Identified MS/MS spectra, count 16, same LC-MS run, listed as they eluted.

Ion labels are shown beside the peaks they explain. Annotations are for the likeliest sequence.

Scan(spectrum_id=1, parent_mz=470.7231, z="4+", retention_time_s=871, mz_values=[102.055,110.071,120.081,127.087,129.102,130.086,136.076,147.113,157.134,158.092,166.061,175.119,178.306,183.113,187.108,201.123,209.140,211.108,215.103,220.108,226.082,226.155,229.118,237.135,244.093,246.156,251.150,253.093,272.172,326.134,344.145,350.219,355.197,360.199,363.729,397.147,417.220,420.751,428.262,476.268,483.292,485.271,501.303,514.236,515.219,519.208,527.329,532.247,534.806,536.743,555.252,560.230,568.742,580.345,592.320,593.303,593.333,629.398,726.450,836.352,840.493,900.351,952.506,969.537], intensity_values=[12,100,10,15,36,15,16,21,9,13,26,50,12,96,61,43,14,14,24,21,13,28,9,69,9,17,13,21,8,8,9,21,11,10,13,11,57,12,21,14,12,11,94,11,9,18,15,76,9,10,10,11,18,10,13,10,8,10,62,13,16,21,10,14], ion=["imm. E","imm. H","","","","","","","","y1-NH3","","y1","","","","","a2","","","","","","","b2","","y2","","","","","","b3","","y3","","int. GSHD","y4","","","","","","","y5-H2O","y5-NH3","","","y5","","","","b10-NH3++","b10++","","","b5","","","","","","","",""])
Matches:
1. VHLENM(ox)GSHDIVDGNAR (confidence 99%)
Share of listed intensity explained: 35%
Likely co-fragmented peptide: EVDVENPKPGTVK (3+, m/z 471.25): y1 147.113, b2 229.118, b3 344.145, y5 501.303, y6 629.398, y7 726.450, y8 840.493, y9 969.537

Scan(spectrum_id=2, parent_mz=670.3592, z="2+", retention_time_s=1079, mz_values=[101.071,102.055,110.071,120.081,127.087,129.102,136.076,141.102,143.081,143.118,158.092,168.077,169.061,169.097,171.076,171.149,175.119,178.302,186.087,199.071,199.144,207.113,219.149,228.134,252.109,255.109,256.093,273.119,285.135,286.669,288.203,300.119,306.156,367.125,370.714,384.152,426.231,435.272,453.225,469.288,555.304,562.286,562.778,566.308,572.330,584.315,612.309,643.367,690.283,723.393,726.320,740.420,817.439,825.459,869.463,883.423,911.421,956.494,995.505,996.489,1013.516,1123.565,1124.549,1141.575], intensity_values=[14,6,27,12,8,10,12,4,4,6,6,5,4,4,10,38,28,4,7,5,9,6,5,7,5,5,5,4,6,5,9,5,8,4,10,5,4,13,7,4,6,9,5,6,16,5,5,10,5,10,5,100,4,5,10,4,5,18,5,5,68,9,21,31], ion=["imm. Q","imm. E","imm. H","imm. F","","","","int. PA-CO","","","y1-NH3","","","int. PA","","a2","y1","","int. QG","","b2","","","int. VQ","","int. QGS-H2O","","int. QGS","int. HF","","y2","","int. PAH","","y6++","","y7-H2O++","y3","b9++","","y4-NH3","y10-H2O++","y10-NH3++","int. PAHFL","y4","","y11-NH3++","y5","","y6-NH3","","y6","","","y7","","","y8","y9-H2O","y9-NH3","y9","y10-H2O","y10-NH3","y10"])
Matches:
1. VVQGSEPAHFLR (confidence 99%)
Share of listed intensity explained: 79% | Protein match: Gelsolin-like domain-containing protein (O3P69_013724, A0AAW0SQ84)

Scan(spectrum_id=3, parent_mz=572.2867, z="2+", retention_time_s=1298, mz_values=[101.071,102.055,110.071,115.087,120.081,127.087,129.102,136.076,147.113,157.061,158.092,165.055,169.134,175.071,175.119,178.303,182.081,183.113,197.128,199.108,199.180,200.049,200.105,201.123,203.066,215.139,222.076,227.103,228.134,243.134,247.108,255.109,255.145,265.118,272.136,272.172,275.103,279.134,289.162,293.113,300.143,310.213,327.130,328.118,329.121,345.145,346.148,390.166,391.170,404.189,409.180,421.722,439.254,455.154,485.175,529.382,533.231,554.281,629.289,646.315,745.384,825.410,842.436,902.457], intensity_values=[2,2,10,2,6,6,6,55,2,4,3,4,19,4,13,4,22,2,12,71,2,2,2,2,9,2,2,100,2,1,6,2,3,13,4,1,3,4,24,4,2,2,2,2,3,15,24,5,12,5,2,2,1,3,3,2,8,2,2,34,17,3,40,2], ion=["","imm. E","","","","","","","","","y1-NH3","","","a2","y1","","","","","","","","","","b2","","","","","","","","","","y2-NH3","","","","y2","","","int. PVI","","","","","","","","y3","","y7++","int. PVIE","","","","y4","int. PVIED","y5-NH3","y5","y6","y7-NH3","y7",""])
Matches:
1. SDVPVIEDNR (confidence 99%)
Share of listed intensity explained: 28%

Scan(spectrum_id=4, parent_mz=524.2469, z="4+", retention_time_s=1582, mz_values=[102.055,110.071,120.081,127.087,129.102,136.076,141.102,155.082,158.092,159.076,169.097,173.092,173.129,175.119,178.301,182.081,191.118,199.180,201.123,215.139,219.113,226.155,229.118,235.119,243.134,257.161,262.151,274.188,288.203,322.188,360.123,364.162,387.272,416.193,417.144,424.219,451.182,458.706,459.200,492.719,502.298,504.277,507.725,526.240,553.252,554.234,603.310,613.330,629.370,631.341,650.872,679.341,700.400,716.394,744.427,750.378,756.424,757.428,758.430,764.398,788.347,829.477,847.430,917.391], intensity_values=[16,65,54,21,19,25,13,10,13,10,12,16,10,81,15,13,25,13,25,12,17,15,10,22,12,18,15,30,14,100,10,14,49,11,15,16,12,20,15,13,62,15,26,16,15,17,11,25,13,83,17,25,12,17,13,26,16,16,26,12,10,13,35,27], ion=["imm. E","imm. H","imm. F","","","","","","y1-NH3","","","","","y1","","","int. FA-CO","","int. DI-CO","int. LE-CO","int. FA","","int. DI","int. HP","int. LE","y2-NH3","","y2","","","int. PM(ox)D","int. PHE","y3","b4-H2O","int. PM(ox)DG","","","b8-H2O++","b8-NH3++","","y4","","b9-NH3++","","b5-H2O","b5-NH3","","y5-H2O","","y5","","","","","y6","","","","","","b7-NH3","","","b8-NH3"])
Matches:
1. QSFAHPHEPM(ox)DGLEDIVR (confidence 90%)
Share of listed intensity explained: 56% | Protein match: Malic enzyme (O3P69_009374, A0AAW0SV84)

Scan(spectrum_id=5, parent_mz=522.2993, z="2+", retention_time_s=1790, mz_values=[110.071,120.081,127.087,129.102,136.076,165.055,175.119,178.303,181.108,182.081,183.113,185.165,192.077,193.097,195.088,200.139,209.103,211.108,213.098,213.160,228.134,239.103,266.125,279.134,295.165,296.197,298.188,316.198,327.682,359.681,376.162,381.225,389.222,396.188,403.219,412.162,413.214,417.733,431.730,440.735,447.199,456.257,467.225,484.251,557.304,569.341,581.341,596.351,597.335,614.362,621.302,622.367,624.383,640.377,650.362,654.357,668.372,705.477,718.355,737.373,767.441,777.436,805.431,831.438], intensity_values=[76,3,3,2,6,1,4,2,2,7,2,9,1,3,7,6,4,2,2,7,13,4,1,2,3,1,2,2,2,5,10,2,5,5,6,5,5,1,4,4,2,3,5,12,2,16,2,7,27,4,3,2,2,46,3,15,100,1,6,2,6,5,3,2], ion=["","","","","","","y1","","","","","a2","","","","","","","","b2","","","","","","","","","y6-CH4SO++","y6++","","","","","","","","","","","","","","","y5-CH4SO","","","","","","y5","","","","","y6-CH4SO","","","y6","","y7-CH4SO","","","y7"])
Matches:
1. IVLPGM(ox)IER (confidence 90%)
Share of listed intensity explained: 12% | Protein match: Uncharacterized protein (O3P69_020325, A0AAW0SJK1)

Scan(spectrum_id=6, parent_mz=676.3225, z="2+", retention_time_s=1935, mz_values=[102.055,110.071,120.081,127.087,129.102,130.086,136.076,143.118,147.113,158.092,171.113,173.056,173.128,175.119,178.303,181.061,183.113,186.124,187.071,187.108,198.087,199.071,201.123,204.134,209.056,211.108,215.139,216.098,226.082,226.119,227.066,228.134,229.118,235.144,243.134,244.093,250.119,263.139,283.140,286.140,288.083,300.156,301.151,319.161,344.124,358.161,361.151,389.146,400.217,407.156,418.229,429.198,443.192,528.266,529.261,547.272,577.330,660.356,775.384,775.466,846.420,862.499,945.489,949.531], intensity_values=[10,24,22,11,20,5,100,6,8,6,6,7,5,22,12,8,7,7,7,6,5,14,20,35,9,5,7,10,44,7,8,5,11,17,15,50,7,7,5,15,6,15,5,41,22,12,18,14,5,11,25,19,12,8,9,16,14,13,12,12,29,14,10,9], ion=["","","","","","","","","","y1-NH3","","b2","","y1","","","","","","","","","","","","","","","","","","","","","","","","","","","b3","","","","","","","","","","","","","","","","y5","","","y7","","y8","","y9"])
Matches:
1. DGDDSSVVSTLTR (confidence 90%)
Share of listed intensity explained: 9% | Protein match: Bleomycin hydrolase (O3P69_008929, A0AAW0TP75)

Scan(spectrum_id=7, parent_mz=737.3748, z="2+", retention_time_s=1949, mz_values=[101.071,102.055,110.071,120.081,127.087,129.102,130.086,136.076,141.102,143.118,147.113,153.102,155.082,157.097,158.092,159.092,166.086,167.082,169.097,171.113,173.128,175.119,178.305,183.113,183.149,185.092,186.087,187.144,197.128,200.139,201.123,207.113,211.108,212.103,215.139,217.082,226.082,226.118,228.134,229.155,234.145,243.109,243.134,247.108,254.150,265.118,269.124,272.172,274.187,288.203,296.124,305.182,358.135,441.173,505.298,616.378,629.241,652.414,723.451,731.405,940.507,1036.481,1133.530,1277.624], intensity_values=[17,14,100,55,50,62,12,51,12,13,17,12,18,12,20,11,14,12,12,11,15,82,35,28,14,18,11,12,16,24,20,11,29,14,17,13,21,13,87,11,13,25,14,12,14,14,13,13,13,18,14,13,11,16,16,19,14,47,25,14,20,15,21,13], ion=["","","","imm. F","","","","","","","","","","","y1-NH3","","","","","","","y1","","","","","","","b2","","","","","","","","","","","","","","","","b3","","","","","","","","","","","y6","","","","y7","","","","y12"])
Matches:
1. VPGNNNFDVSLAAR (confidence 90%)
Share of listed intensity explained: 16% | Protein match: VWFD domain-containing protein (O3P69_005901, A0AAW0U7J7)

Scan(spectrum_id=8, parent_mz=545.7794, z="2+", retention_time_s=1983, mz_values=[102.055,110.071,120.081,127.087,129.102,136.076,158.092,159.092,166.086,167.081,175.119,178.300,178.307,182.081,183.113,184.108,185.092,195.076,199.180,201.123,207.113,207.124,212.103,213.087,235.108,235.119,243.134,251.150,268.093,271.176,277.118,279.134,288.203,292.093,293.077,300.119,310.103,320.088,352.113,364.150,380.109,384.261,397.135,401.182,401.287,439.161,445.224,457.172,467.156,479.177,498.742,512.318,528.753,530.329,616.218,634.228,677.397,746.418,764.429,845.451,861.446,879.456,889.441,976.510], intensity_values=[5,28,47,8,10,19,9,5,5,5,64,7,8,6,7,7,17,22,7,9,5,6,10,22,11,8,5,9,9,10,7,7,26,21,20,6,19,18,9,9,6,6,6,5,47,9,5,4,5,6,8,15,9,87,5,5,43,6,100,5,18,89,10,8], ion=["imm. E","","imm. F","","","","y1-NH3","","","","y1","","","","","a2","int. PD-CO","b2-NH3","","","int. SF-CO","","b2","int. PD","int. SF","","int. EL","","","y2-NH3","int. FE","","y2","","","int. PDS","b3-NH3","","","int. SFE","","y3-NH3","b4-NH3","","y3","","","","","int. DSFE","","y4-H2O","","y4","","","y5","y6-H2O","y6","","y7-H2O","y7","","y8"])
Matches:
1. NPDSFELIR (confidence 99%)
Share of listed intensity explained: 71% | Protein match: Argininosuccinate lyase (O3P69_008110, A0AAW0T088)

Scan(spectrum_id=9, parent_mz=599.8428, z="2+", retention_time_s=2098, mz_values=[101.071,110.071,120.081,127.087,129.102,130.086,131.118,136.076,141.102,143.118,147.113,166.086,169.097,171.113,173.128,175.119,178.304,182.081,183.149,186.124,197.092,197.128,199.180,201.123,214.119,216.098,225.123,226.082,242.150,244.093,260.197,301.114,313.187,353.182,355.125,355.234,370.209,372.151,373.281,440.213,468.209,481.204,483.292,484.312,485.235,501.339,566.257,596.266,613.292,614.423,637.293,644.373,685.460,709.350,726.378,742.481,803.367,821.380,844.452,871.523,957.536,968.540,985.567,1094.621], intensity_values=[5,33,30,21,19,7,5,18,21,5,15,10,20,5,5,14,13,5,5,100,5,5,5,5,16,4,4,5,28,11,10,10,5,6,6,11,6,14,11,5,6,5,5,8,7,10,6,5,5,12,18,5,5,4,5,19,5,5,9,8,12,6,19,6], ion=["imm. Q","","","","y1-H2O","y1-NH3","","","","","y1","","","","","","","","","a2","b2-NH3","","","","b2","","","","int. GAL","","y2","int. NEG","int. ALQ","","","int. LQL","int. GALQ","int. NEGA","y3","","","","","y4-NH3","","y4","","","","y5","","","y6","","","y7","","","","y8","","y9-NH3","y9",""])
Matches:
1. NVNEGALQLLK (confidence 99%)
Share of listed intensity explained: 48% | Protein match: Trifunctional enzyme subunit alpha, mitochondrial (O3P69_019337, A0AAW0SVH0)

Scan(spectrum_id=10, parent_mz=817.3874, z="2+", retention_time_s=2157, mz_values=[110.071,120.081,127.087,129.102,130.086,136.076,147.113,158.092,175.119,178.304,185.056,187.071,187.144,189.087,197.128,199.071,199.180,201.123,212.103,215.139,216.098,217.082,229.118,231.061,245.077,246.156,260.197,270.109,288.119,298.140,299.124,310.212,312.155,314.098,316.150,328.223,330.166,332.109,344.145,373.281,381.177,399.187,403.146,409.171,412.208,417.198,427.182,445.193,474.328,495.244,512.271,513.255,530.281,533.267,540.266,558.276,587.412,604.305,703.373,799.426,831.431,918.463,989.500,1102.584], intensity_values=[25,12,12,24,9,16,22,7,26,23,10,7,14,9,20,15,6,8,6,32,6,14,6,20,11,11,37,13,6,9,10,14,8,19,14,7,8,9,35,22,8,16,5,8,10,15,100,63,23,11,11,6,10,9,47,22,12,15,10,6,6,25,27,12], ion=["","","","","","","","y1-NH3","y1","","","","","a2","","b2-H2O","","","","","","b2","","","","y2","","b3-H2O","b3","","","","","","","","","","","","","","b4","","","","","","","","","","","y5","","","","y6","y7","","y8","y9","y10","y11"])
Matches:
1. DTADELASQVAGTEAR (confidence 99%)
Share of listed intensity explained: 20% | Protein match: Laminin subunit gamma-1 (O3P69_006102, A0AAW0U5X4)

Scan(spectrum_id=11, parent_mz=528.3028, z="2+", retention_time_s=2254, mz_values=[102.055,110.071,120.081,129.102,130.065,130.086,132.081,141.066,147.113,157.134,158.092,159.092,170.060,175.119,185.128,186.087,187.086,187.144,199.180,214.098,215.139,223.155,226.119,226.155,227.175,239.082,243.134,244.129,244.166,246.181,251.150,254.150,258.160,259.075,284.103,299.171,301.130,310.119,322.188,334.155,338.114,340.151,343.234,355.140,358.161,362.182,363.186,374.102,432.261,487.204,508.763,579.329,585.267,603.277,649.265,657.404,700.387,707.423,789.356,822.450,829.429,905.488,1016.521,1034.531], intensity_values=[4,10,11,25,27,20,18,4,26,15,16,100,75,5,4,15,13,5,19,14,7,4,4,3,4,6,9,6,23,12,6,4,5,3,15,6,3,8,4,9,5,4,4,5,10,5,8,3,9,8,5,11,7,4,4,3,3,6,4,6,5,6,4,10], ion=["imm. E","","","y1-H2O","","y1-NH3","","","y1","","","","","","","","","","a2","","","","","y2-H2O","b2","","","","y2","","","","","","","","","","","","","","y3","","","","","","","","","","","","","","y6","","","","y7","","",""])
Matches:
1. LLEDLEVPK (confidence 90%)
Share of listed intensity explained: 19% | Protein match: Calponin-homology (CH) domain-containing protein (O3P69_019218, A0AAW0SWZ8)
Likely co-fragmented peptide: WNAIEM(ox)DKFWVK (3+, m/z 528.26): y2 246.181, b2 301.130, y3 432.261, y4 579.329, y5 707.423, y6 822.450

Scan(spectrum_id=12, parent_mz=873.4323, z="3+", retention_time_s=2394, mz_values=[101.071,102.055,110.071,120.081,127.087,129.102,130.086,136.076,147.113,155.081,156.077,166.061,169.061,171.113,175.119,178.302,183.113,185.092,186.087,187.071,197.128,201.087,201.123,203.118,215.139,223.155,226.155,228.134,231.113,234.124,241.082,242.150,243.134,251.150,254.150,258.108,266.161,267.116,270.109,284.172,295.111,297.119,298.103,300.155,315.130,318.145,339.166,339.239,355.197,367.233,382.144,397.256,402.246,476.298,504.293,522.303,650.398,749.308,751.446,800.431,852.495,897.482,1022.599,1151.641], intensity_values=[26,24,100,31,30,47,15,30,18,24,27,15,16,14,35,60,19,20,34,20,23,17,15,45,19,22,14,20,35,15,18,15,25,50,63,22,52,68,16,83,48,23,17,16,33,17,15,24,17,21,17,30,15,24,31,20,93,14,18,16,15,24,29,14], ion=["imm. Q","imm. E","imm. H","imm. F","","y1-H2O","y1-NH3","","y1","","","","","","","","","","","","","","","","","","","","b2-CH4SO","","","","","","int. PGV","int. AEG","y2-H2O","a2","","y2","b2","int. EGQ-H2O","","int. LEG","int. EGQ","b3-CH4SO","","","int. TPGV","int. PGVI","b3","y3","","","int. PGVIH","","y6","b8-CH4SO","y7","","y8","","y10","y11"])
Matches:
1. M(ox)FSGSSAEGQEVQLEGLTTPGVIHK (confidence 90%)
Share of listed intensity explained: 56% | Protein match: formyltetrahydrofolate dehydrogenase (O3P69_018098, A0AAW0THQ8)

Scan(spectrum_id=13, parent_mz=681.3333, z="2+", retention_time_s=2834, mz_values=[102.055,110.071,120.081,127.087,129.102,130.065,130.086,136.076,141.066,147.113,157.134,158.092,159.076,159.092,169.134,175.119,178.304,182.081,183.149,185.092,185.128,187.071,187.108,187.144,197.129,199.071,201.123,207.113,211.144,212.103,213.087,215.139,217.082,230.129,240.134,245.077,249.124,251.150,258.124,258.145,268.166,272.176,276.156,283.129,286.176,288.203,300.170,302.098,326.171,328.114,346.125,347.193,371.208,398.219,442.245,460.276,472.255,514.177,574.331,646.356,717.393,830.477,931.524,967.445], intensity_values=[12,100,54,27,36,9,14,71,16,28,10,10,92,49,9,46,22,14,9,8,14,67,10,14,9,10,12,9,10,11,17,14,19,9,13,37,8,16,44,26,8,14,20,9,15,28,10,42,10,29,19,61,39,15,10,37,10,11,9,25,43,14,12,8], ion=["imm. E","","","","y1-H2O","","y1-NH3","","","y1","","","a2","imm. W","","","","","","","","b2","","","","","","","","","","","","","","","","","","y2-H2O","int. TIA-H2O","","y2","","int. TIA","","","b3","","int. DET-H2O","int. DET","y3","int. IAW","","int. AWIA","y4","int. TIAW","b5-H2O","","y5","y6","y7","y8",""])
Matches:
1. DADETIAWIAEK (confidence 99%)
Share of listed intensity explained: 48% | Protein match: Spectrin alpha chain (O3P69_001268, A0AAW0UPI8)

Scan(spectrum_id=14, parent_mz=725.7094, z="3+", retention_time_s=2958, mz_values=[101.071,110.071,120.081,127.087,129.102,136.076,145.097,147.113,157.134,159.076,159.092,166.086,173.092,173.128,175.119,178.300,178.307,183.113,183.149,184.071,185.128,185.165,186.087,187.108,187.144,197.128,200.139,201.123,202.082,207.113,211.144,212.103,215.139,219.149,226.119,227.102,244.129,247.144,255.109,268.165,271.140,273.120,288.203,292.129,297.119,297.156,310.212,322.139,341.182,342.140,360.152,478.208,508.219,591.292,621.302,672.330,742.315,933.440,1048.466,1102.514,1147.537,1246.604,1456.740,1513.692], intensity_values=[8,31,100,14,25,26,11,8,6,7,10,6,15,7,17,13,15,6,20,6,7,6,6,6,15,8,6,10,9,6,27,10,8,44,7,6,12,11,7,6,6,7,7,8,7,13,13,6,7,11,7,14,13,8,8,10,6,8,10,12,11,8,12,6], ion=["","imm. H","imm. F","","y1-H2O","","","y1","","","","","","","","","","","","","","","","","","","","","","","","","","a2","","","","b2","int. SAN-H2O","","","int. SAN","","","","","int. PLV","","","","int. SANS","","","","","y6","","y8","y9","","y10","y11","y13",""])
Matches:
1. FVSANSLPLVVDFNHETASK (confidence 90%)
Share of listed intensity explained: 40% | Protein match: Protein disulfide-isomerase (O3P69_013689, A0AAW0SPC2)

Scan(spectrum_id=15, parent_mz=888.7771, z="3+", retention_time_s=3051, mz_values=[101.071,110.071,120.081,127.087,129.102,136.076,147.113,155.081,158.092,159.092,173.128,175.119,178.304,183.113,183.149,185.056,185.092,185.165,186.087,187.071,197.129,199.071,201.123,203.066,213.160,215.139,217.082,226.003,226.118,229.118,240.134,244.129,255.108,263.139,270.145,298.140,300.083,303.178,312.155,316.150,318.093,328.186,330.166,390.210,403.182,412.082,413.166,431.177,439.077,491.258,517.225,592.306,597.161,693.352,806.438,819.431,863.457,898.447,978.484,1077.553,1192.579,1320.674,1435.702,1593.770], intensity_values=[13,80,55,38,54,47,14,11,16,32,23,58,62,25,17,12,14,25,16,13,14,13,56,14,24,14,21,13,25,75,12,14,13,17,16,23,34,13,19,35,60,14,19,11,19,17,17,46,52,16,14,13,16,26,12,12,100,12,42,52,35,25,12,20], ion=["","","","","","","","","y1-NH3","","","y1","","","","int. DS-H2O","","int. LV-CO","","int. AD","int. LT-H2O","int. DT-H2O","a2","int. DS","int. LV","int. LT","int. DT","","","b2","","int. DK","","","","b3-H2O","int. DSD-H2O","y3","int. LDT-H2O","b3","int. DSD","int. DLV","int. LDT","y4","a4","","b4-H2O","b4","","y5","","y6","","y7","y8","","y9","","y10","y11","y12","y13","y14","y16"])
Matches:
1. IDSDLVLDTVSADKDVDGLTTTSAGR (confidence 99%)
Share of listed intensity explained: 59% | Protein match: C-1-tetrahydrofolate synthase, cytoplasmic (O3P69_012202, A0AAW0TC43)

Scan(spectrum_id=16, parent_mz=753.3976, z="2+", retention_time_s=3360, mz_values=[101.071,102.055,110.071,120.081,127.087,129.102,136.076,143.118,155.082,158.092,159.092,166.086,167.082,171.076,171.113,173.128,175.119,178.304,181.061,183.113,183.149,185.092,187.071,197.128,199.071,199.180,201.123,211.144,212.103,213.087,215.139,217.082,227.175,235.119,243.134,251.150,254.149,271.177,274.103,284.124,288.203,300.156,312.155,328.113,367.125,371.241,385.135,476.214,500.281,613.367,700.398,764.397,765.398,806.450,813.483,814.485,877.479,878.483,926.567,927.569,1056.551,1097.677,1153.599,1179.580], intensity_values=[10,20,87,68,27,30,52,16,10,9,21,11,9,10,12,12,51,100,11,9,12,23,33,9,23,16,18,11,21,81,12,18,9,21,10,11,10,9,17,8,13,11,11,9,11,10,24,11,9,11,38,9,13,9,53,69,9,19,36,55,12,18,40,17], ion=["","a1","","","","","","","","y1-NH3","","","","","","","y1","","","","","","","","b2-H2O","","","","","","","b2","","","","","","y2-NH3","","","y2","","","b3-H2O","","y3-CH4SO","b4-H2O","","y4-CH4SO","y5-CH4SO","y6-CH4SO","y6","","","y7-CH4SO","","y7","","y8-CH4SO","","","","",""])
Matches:
1. ESEGLILSLEM(ox)LR (confidence 90%)
Share of listed intensity explained: 24% | Protein match: Hemocytin (O3P69_017069, A0AAW0TU39)

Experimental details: Sample species: Scylla paramamosain. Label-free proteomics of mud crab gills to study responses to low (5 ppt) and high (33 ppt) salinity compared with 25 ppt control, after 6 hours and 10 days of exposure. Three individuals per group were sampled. Digested with trypsin. MS instrument: Orbitrap Fusion Lumos | fragmentation: HCD.